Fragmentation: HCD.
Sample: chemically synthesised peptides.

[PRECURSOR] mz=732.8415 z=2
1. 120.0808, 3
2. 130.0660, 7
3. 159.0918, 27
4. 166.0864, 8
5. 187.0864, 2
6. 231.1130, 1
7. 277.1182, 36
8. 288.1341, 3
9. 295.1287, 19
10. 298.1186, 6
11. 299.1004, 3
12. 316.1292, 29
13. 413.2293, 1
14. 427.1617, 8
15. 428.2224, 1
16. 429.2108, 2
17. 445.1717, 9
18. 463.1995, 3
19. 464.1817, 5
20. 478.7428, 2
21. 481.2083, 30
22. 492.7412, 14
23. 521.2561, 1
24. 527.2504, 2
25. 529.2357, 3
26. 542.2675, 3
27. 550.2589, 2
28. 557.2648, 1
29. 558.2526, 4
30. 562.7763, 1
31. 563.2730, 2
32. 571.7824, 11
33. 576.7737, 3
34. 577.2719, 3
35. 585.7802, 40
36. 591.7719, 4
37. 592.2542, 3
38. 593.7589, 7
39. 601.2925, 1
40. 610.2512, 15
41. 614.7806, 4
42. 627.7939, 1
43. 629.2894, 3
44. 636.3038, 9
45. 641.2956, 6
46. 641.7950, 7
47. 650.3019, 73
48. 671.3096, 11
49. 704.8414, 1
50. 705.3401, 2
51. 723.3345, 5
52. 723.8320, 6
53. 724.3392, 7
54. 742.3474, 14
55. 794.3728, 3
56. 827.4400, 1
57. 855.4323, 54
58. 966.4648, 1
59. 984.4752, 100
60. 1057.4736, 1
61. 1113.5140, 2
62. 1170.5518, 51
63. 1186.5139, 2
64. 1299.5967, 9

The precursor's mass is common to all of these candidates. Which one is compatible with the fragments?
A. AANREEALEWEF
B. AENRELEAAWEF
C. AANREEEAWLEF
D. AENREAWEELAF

Candidate A: AANREEALEWEF.

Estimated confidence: 0.99
Marked peaks: {"166.0864": "y1", "295.1287": "y2", "481.2083": "y3", "610.2512": "y4", "723.3345": "y5", "794.3728": "y6", "413.2293": "b4", "542.2675": "b5", "671.3096": "b6", "742.3474": "b7", "855.4323": "b8", "428.2224": "b8++", "984.4752": "b9", "492.7412": "b9++", "1170.5518": "b10", "585.7802": "b10++", "1299.5967": "b11", "650.3019": "b11++", "277.1182": "y2-H2O", "463.1995": "y3-H2O", "966.4648": "b9-H2O", "576.7737": "b10-H2O++", "577.2719": "b10-NH3++", "641.2956": "b11-H2O++", "641.7950": "b11-NH3++", "827.4400": "a8", "723.8320": "prec-H2O++", "288.1341": "int. EW-CO", "298.1186": "int. EW-H2O", "316.1292": "int. EW", "427.1617": "int. EWE-H2O", "429.2108": "int. LEW", "445.1717": "int. EWE", "529.2357": "int. NREE", "558.2526": "int. LEWE", "120.0808": "F immonium", "159.0918": "W immonium", "724.3392": "prec-H2O++ M+1"}